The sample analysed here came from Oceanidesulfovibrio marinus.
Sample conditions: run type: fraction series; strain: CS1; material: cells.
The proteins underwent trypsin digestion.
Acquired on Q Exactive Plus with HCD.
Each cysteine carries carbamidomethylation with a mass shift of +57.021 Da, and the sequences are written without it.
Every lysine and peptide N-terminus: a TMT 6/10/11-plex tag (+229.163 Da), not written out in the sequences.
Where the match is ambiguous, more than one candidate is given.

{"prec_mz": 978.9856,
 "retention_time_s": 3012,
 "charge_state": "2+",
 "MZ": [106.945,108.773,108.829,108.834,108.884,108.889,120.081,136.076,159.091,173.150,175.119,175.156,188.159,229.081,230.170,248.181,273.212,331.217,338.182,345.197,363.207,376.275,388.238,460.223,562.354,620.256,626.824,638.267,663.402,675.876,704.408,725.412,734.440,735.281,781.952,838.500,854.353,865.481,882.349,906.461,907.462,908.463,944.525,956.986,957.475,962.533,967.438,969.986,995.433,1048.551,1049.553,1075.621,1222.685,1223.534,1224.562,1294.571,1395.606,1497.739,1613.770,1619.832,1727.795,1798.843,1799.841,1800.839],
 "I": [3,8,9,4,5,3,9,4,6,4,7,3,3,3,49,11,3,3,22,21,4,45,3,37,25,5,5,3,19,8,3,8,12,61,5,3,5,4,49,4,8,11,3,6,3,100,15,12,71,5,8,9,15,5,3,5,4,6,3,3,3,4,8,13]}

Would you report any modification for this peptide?
No, none to report.

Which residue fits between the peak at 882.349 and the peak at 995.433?
Difference 113.084, in line with leucine or isoleucine (L/I) (residue mass 113.084).

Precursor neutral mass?
Taking the proton mass 1.00728 off the m/z and then multiplying by 2 gives 1955.957 Da.

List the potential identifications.
DDCDFIPMATWK [near certain, 99%]

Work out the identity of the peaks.
- 120.081: imm. F
- 159.091: imm. W
- 230.170: tag ion
- 345.197: b1
- 376.275: y1
- 460.223: b2
- 562.354: y2
- 620.256: b3
- 663.402: y3
- 734.440: y4
- 735.281: b4
- 854.353: a5
- 865.481: y5
- 882.349: b5
- 944.525: y6-H2O
- 962.533: y6
- 967.438: a6
- 969.986: precursor-H2O^2+
- 995.433: b6
- 1075.621: y7
- 1222.685: y8
- 1223.534: b8
- 1294.571: b9
- 1395.606: b10
- 1497.739: y10

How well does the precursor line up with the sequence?
The calculated m/z is 978.9836, so the error is +2.0 ppm.

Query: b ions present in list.
b1, b2, b3, b4, b5, b6, b8, b9 and b10.